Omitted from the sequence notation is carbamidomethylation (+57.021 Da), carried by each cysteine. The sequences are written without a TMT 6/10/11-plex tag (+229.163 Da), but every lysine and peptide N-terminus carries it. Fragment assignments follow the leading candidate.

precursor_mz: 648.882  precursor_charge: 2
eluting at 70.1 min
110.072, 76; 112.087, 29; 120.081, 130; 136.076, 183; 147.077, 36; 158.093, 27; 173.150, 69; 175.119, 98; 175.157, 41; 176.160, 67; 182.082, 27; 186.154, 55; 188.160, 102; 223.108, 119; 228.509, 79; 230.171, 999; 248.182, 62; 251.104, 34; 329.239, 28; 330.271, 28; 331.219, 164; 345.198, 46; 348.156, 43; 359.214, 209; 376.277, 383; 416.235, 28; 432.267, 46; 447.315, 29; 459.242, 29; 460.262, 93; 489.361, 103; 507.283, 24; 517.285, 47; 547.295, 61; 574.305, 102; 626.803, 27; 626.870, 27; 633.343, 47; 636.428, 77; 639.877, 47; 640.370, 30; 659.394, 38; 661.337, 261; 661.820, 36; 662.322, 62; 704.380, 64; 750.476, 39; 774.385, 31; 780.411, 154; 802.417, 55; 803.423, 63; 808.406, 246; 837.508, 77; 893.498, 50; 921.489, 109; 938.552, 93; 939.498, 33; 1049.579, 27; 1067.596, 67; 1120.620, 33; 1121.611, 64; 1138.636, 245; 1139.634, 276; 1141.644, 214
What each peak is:
230.171  cleaved tag
376.277  y1+
661.337  b4+
808.406  b5+
359.214  b1+
331.219  a1+
780.411  a5+
120.081  immonium F
921.489  b6+
489.361  y2+
938.552  y6+
460.262  b2+
837.508  y5+
636.428  y3+
547.295  b3+
893.498  a6+
633.343  a4+
639.877  parent-H2O++
432.267  a2+
750.476  y4+
640.370  parent-NH3++
Assignment: ETSNFIK, 99%
Modified residues: only the fixed ones
Formula: C53[13C]8H99N11[15N]2O17
Backbone bonds with an ion: 6 of 6
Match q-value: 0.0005
From protein: Elongation factor 1-alpha (TEF1, P02994)
Residues: 171-177
Species: Saccharomyces cerevisiae
Measured neutral mass: 1295.749 Da

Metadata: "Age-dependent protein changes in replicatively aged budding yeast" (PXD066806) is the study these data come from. The sample derives from Saccharomyces cerevisiae. Nuclei isolated with a kit, bead-beaten in urea buffer, reduced, alkylated, methanol/chloroform precipitated, trypsin digested, C18 desalted, TMT labelled and pooled; nano C18 LC, 2 h gradient, Q Exactive HF-X, HCD MS2. Recorded for this sample: strain: BY4743 (diploid); material: isolated nuclei. Digestion: trypsin.